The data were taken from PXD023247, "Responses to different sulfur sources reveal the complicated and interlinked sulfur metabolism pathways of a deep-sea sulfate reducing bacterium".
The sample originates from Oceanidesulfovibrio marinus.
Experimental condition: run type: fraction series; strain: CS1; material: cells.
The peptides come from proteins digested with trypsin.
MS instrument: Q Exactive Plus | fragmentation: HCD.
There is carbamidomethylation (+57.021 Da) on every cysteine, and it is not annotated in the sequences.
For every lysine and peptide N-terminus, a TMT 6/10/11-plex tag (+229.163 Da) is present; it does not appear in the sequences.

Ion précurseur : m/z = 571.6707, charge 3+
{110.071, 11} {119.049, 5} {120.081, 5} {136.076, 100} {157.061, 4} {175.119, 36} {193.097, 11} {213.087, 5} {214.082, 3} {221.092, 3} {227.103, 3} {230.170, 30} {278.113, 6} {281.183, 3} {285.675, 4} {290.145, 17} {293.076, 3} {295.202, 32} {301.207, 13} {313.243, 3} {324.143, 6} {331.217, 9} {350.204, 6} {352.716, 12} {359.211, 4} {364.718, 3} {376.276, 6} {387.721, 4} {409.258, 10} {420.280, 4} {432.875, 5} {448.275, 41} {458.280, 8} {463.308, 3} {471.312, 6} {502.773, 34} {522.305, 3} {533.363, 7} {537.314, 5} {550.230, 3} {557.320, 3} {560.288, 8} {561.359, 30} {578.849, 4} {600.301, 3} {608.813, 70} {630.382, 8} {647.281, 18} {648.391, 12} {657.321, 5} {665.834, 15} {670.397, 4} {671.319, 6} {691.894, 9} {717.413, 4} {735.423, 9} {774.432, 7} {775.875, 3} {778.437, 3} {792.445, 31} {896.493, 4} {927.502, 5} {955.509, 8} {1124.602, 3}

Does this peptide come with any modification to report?
Yes. To report: deamidation on N8.

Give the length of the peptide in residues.
A total of 11 residues.

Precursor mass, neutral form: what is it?
The value is 1711.990 Da, the product of (m/z − 1.00728) and 3.

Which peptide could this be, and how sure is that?
1) TPELPELN(deam)GKR, probability 99%

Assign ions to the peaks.
y1+ 175.119
y3++ 295.202
y4++ 352.716
y5++ 409.258
y7++ 522.305
y8++ 578.849
y10++ 691.894
b1+ 331.217
b4+ 670.397
b6+ 896.493
b8+ 1124.602
tag ion 230.170

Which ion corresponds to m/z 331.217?
The ion at m/z 331.217 is b1+, corresponding to the first residue (T), charge 1+.

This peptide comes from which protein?
4Fe-4S dicluster domain-containing protein (E8L03_08560, A0ABX6NFQ7), residues 389 to 399 (not unique: other genes encoding it, 1).

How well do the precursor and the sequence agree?
Compared with the calculated m/z (571.6698), the error amounts to +1.7 ppm.

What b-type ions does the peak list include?
b1, b4, b6 and b8.